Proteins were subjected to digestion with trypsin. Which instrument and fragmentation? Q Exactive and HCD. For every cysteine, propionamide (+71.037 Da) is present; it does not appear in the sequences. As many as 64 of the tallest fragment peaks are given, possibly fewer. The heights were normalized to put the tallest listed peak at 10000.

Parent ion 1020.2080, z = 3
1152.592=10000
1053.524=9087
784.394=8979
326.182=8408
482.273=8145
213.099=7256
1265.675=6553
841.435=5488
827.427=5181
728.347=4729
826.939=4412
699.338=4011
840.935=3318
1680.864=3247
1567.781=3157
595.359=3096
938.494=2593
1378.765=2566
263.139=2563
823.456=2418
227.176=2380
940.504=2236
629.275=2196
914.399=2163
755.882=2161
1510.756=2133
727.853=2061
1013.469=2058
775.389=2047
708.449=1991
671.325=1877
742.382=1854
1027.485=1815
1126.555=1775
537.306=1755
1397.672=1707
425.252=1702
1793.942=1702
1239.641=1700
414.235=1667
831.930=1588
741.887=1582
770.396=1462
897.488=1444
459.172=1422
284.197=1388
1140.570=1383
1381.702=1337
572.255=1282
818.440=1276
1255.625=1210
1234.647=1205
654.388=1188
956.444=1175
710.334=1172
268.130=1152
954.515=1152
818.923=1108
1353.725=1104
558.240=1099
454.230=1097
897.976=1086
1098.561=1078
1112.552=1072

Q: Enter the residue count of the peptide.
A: 30 residues in total.

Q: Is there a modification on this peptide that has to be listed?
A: The answer is no.

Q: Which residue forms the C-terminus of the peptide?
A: H (histidine).

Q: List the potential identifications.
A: LGPSTVVLDHTGGFEGLLLVDDDLLGVIGH
Certainty: 99%
Alternatives: n/a

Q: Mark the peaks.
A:
m/z 213.099: y2 +GH
m/z 326.182: y3 +I
m/z 425.252: y4 +V
m/z 482.273: y5 +G
m/z 595.359: y6 +L
m/z 708.449: y7 +L
m/z 938.494: y9 +DD
m/z 1053.524: y10 +D
m/z 1152.592: y11 +V
m/z 1265.675: y12 +L
m/z 1378.765: y13 +L
m/z 654.388: b7
m/z 1234.647: b13
m/z 1381.702: b14 +F
m/z 1510.756: b15 +E
m/z 755.882: b15²⁺
m/z 1567.781: b16 +G
m/z 784.394: b16²⁺
m/z 1680.864: b17 +L
m/z 840.935: b17²⁺
m/z 1793.942: b18 +L
m/z 537.306: b6-H2O
m/z 775.389: b16-H2O²⁺
m/z 831.930: b17-H2O²⁺
m/z 1353.725: a14
m/z 227.176: internal-LL
m/z 284.197: internal-GLL
m/z 459.172: internal-DDDL
m/z 841.435: b17²⁺ isotope

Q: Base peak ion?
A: The ion y11 gives the peak at m/z 1152.592; it corresponds to the last 11 residues (VDDDLLGVIGH), charge 1+.

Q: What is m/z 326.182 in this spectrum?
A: Peak m/z 326.182 -> y3: the last 3 residues (IGH), charge 1+.

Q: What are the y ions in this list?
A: y2, y3, y4, y5, y6, y7, y9, y10, y11, y12 and y13.

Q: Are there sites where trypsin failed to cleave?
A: No missed sites.